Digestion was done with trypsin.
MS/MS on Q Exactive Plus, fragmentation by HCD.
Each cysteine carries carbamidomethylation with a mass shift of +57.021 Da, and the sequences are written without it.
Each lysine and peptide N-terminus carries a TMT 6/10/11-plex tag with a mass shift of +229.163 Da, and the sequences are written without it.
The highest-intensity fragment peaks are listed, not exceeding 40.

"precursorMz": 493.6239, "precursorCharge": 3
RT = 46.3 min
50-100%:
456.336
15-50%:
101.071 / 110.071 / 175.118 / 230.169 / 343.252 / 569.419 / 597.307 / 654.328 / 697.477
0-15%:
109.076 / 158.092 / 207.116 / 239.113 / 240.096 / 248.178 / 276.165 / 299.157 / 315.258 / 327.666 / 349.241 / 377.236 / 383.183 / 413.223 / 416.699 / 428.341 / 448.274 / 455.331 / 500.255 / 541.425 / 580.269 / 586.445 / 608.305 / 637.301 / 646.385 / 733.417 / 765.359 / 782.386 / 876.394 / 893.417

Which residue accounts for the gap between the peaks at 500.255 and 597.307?
gap=97.052; residue=proline (P); residue mass=97.053

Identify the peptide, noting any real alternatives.
LLIQQGPSHTR [near certain]

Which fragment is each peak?
imm. Q (101.071) | imm. H (110.071) | y1-NH3 (158.092) | y1 (175.118) | y3(2+) (207.116) | cleaved tag (230.169) | internal HT (239.113) | y2 (276.165) | y5(2+) (299.157) | a1 (315.258) | y6(2+) (327.666) | b1 (343.252) | y7-NH3(2+) (383.183) | y3 (413.223) | a2 (428.341) | b2 (456.336) | y4 (500.255) | a3 (541.425) | b3 (569.419) | y5 (597.307) | y6-NH3 (637.301) | y6 (654.328) | b4 (697.477) | y7-NH3 (765.359) | y7 (782.386) | y8-NH3 (893.417)

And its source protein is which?
Ankyrin repeat and SAM domain-containing protein 1A (Anks1a, P59672), residues 127 to 137 (not unique: other genes encoding it, 1).

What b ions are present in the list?
b1, b2, b3 and b4.

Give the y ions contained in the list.
y1, y2, y3, y4, y5, y6 and y7.